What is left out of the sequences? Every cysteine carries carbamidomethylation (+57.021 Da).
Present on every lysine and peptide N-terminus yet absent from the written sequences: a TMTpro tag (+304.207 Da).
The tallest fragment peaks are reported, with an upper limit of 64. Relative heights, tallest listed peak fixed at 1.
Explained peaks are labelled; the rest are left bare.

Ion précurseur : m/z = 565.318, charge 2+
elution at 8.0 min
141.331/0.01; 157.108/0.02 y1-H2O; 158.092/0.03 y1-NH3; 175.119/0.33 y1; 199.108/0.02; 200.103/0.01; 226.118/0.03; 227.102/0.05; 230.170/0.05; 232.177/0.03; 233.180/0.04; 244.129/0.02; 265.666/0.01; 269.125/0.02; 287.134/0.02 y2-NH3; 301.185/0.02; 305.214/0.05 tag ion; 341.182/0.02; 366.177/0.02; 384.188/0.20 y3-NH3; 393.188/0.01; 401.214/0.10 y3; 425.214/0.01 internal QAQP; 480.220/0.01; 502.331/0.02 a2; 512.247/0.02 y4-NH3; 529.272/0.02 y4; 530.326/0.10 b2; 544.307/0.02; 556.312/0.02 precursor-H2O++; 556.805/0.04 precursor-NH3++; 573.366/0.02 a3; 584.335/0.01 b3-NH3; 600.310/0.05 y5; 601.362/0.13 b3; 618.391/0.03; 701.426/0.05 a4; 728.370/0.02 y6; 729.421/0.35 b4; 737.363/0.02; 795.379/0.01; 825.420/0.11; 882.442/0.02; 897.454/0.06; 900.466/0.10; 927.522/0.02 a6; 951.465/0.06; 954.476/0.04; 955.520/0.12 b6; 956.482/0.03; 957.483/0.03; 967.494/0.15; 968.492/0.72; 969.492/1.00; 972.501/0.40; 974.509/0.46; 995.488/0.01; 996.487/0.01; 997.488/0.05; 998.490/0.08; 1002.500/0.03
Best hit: PQAQPER (prob. 0.99)
Modified residues: only the fixed ones
Explained intensity: 31%
Bond coverage: 5 of 6
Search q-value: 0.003
Species: Mus musculus

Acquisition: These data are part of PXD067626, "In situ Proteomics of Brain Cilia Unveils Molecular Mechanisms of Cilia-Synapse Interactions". Sample origin: Mus musculus. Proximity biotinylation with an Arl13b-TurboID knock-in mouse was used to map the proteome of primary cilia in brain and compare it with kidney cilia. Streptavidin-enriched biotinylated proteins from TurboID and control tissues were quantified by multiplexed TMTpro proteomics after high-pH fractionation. Experimental condition: extract: streptavidin-enriched biotinylated proteins; fraction: fraction 3. Protein digestion was performed with trypsin. Fragment ions were generated by HCD.